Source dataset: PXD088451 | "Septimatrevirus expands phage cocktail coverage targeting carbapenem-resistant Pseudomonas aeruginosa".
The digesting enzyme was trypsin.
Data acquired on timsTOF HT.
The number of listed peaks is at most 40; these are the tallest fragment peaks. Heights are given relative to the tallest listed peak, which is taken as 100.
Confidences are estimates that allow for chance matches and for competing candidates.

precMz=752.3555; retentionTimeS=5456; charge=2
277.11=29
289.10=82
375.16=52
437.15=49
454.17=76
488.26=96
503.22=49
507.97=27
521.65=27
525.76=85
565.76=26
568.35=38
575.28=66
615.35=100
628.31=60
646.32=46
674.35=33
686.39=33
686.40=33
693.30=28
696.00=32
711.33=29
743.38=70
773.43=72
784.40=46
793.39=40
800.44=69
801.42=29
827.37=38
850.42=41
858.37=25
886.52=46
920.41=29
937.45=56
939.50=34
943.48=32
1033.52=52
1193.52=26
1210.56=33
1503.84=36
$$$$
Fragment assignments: y3 +C(cam)QF (454.17); y7 (858.37); b3 +M(ox)IN (375.16); b4 +I (488.26); b5 +S (575.28); b6 +A (646.32); b7 +F (793.39); b8 +G (850.42); b9 +S (937.45); b11 +IC(cam) (1210.56); y2-NH3 (277.11); y3-NH3 (437.15); y6-H2O (693.30); b6-H2O (628.31); b9-NH3 (920.41); b10-NH3 (1033.52); b11-NH3 (1193.52); int C(cam)Q (289.10)
Interpretation: M(ox)INISAFGSIC(cam)QF
Estimated confidence: 99%
Chemical formula: C66H102N16O20S2
Calculated mass: 1502.6898 Da
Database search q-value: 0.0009
Protein: Tail fiber protein (A0A6M4B9N9)
Neutral mass: 1502.696 Da
Peptide ends: one end was not made by the enzyme
Order taken from the database: M1-N3, Q12-F13